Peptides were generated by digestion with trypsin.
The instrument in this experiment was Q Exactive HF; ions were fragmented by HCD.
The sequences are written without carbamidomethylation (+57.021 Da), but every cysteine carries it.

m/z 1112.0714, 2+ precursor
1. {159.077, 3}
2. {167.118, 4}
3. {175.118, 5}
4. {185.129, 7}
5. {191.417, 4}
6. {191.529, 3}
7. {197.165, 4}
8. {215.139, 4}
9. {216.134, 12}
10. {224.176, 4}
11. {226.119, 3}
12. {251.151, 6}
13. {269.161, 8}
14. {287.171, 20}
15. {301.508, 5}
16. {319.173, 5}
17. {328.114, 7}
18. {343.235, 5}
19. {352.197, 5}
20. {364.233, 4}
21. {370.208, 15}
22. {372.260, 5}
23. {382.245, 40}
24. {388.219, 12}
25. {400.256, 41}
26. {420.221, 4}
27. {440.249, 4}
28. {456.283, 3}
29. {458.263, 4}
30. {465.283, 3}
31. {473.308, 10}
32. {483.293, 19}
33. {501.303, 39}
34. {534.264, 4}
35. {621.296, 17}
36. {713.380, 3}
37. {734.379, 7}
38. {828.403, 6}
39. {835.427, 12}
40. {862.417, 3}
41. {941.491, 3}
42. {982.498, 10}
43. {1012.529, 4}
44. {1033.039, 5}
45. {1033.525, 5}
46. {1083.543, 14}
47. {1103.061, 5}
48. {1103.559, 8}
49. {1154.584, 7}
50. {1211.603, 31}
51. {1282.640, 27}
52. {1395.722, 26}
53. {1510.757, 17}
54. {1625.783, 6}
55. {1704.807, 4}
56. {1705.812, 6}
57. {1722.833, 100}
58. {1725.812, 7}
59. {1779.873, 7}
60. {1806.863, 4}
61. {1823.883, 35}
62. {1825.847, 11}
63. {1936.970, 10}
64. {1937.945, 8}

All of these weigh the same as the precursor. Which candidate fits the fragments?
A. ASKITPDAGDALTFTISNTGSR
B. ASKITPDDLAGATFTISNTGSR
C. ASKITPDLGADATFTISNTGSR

It's B: ASKITPDDLAGATFTISNTGSR.

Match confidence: almost certain
Annotation:
- y17, 1722.833
- b4, 400.256
- b4-H2O, 382.245
- b5, 501.303
- y18, 1823.883
- y12, 1211.603
- y13, 1282.640
- y14, 1395.722
- b3, 287.171
- b5-H2O, 483.293
- y15, 1510.757
- y6, 621.296
- y10, 1083.543
- y8, 835.427
- int. SK, 216.134
- y9, 982.498
- y19, 1936.970
- a5, 473.308
- b3-H2O, 269.161
- parent-NH3²⁺, 1103.559
- y11, 1154.584
- int. LA, 185.129
- y7, 734.379
- int. PDD, 328.114
- b8, 828.403
- y16, 1625.783
- y17-NH3, 1705.812
- y1, 175.118
- y20²⁺, 1033.039
- a4, 372.260
- y3, 319.173
- int. KIT, 343.235
- parent-H2O²⁺, 1103.061
- int. IT, 215.139
- y18-NH3, 1806.863
- y4, 420.221
- b10, 1012.529
- y17-H2O, 1704.807
- y5, 534.264
- b9, 941.491
- b7, 713.380
- b2, 159.077